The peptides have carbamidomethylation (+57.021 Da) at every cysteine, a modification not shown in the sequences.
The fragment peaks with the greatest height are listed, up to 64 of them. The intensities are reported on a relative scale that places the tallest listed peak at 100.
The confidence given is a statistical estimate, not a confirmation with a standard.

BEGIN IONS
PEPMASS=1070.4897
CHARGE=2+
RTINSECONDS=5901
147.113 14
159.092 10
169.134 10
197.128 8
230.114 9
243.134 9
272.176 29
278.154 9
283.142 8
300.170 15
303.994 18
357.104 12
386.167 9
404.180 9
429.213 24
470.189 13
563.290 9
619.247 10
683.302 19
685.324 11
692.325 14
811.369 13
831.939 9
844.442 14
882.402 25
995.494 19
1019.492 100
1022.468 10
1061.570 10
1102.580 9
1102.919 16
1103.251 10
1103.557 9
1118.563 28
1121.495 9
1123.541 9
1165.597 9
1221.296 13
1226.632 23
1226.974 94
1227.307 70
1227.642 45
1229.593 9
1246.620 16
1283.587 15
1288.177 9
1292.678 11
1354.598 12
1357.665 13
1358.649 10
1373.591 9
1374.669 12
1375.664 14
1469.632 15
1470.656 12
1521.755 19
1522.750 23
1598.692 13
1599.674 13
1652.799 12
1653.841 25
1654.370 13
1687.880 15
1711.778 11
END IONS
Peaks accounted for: 147.113 -> y_1, 159.092 -> imm. W, 272.176 -> a_2, 278.154 -> y_2, 300.170 -> b_2, 429.213 -> b_3, 683.302 -> y_5, 811.369 -> y_6, 882.402 -> y_7, 995.494 -> y_8, 1123.541 -> y_9, 1283.587 -> y_10, 1354.598 -> y_11, 1469.632 -> y_12, 1598.692 -> y_13, 1711.778 -> y_14
Best hit: WLELEDACQLAQFEEMK (very strong, 99%)
Mods: only the fixed ones
Monoisotopic mass: 2138.9653 Da
Mass error: -0.2 ppm
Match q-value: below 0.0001
Organism: Bos taurus
Measured neutral mass: 2138.965 Da
Order not shown by the fragments: W1-L2, F13-E15

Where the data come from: In terms of species, the sample is from Bos taurus. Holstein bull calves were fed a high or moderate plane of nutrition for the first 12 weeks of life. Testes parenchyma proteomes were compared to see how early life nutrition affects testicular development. The sample: material: testes parenchyma. The peptides come from proteins digested with trypsin. Instrument used: Q Exactive. Fragmentation used: HCD.